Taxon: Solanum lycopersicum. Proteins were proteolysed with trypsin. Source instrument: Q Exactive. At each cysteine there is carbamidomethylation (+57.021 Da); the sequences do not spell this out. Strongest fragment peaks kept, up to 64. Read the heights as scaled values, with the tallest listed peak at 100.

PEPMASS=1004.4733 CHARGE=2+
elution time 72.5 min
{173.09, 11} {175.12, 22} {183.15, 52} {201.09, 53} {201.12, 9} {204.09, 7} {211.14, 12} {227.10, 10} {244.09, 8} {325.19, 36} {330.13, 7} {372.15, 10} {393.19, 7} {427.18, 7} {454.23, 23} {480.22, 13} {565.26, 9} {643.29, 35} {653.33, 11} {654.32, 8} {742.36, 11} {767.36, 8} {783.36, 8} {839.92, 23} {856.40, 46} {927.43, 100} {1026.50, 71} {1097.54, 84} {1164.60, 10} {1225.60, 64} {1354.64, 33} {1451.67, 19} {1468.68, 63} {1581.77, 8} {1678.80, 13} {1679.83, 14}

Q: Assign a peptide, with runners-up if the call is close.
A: AEEPINEQAVANVYSSMR
Certainty: 99%
Runners-up: n/a

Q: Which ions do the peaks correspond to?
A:
ion	m/z
y8	927.43
y10	1097.54
y9	1026.50
y11	1225.60
y13	1468.68
b2	201.09
internal-PI-CO	183.15
y7	856.40
internal-PIN	325.19
y5	643.29
y12	1354.64
y15^2	839.92
internal-EPIN	454.23
y1	175.12
y13-NH3	1451.67
y4	480.22
y15	1678.80
internal-PI	211.14
y6	742.36
a2	173.09
internal-PINEQA	653.33
internal-EP	227.10
internal-NEQ	372.15
y14	1581.77
b6	654.32
b7	783.36
internal-NE	244.09
b3	330.13
y3	393.19
b4	427.18

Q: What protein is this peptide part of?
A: Prefoldin subunit 2 (LOC101246254, A0A3Q7GSL9), residues 5 to 22.

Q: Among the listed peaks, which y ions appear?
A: y1, y3, y4, y5, y6, y7, y8, y9, y10, y11, y12, y13, y14 and y15.

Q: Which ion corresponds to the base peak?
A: The annotation at m/z 927.43 is y8, which stands for the last 8 residues (ANVYSSMR), charge 1+.